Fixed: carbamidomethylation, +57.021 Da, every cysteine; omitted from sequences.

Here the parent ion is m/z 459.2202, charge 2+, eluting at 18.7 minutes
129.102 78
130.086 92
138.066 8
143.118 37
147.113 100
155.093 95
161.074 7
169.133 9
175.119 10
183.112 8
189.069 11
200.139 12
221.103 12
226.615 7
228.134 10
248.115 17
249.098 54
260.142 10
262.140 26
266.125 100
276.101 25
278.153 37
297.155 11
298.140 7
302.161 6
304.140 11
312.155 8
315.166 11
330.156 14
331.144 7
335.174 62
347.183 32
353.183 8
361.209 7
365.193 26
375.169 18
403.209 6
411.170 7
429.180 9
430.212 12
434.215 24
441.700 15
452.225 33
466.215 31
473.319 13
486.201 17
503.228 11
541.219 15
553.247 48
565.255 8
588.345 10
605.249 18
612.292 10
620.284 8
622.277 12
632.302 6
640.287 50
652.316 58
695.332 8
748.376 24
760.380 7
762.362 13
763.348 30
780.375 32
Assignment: HQVSMGMK
Certainty: 99%
Alternative assignments: none
PTMs: none
Monoisotopic mass: 916.4259 Da
Explained intensity: 70%
Cleavages seen: 7 of 7
Precursor neutral mass: 916.426 Da
Order not fixed by the main ion series: none
Annotation:
mz,ion
266.125,b2
147.113,y1
130.086,y1-NH3
129.102,y1-H2O
335.174,y3
652.316,y6
249.098,b2-NH3
640.287,b6
553.247,y5
278.153,y2
452.225,b4
347.183,b3-H2O
780.375,y7
466.215,y4
763.348,y7-NH3
365.193,b3
276.101,int SMG
434.215,b4-H2O
375.169,int VSMG
248.115,b2-H2O
762.362,y7-H2O
622.277,b6-H2O
200.139,int QV-CO
315.166,int QVS
189.069,int MG
297.155,int QVS-H2O
612.292,a6
260.142,y2-H2O
228.134,int QV
565.255,b5-H2O
226.615,b4^2
161.074,int MG-CO

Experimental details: The sample under study is from Homo sapiens. The sample: clinical group: histologically normal; time: adult; material: monocytes; extract: basic reversed-phase peptide fractionation; method: basic reversed-phase fractionation, LTQ Orbitrap Elite; fraction: 22. Tandem mass spectra were obtained by HCD.